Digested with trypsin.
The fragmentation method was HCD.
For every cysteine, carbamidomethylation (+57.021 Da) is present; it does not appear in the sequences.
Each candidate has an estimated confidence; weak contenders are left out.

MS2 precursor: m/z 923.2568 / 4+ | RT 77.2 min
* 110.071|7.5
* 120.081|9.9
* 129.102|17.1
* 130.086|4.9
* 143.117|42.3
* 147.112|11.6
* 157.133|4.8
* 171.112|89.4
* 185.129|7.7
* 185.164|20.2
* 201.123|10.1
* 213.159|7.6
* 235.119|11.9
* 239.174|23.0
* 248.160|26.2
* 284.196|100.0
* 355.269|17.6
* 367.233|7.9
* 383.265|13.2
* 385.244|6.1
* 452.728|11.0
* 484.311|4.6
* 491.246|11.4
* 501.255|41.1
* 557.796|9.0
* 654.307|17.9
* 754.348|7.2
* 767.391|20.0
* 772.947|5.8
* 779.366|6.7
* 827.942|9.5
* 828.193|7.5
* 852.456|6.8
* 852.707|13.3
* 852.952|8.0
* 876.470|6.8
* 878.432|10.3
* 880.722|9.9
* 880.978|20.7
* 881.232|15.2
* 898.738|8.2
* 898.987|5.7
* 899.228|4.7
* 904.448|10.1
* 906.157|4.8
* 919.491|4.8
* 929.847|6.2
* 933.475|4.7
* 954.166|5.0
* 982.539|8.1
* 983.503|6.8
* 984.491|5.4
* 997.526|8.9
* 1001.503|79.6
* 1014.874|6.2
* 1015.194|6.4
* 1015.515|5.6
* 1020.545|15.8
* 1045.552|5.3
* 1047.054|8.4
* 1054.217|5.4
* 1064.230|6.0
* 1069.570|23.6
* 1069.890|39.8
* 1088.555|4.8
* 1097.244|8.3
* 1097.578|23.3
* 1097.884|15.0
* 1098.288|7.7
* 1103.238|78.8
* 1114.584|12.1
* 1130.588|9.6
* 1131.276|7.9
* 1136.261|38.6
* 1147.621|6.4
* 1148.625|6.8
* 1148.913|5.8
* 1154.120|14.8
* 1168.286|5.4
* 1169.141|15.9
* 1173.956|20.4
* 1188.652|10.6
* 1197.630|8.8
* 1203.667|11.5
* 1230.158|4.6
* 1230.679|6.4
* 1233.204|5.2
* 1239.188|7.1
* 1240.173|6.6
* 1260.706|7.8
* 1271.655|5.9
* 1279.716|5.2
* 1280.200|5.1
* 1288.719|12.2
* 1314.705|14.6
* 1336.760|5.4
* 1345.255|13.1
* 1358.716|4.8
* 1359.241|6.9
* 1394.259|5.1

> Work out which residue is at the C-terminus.
The residue is lysine (K).

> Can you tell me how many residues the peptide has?
33 residues.

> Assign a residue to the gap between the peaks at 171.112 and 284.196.
With a residue mass of 113.084, leucine or isoleucine (L/I) matches the gap of 113.084.

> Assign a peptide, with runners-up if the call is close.
VALVTFNSAAHNKPSLIRDLLDTVLPHLYNETK, 99%

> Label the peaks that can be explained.
m/z 110.071: imm(H)
m/z 120.081: imm(F)
m/z 129.102: y1-H2O
m/z 130.086: y1-NH3
m/z 143.117: a2
m/z 147.112: y1
m/z 157.133: internal AL-CO
m/z 171.112: b2
m/z 185.129: internal AL
m/z 185.164: internal LV-CO
m/z 201.123: internal VT
m/z 213.159: internal LV
m/z 235.119: internal PH
m/z 248.160: y2
m/z 284.196: b3
m/z 355.269: a4
m/z 383.265: b4
m/z 385.244: internal ALVT
m/z 452.728: y7²⁺
m/z 484.311: b5
m/z 491.246: y4
m/z 501.255: y8²⁺
m/z 557.796: y9²⁺
m/z 654.307: y5
m/z 754.348: internal PHLYNE
m/z 767.391: y6
m/z 852.456: y30⁴⁺
m/z 852.707: y30⁴⁺+i
m/z 852.952: y30⁴⁺+2i
m/z 880.722: y31⁴⁺
m/z 880.978: y31⁴⁺+i
m/z 881.232: y31⁴⁺+2i
m/z 904.448: y7
m/z 906.157: y23³⁺
m/z 929.847: y24³⁺
m/z 982.539: y26³⁺
m/z 983.503: y8-H2O
m/z 1001.503: y8
m/z 1020.545: y17²⁺
m/z 1069.570: y28³⁺
m/z 1103.238: y29³⁺
m/z 1114.584: y9
m/z 1136.261: y30³⁺
m/z 1169.141: y20²⁺
m/z 1173.956: y31³⁺
m/z 1188.652: b22²⁺
m/z 1230.158: b23-H2O²⁺
m/z 1239.188: b23²⁺
m/z 1279.716: b24-H2O²⁺
m/z 1280.200: b24-NH3²⁺
m/z 1288.719: b24²⁺
m/z 1314.705: y11
m/z 1345.255: b25²⁺
m/z 1394.259: y24²⁺